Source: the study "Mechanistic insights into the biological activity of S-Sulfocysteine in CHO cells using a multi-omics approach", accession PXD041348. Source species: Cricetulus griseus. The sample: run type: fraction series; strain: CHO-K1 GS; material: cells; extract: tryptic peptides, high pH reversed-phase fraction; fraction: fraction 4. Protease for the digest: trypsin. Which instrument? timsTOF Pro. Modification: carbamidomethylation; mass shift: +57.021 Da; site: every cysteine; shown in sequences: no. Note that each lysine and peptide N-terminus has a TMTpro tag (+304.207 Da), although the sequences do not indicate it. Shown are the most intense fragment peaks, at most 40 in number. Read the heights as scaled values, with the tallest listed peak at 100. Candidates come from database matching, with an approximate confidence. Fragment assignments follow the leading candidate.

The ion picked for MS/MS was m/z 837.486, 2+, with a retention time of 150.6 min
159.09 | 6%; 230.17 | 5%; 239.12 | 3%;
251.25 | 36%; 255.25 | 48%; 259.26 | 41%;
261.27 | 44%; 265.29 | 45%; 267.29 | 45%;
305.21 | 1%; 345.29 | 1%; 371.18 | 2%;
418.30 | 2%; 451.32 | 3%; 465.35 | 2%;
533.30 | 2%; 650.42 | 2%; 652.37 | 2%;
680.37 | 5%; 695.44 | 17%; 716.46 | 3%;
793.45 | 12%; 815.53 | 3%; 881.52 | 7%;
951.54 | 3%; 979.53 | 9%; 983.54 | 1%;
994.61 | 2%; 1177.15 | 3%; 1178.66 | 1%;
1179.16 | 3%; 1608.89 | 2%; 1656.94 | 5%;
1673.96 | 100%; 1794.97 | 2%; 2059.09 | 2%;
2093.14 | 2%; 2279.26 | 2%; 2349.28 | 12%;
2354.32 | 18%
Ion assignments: y1 (451.32), y3 (695.44), y4 (881.52), y5 (994.61), b2 (533.30), b3 (680.37), b4 (793.45), b5 (979.53), a3 (652.37), a5 (951.54), parent (1673.96), Imm-W (159.09), cleaved tag (305.21)
Top hit: NNFLWPFK
Assignment confidence: moderate, 70%
Runners-up: n/a
Neutral mass: 1672.957 Da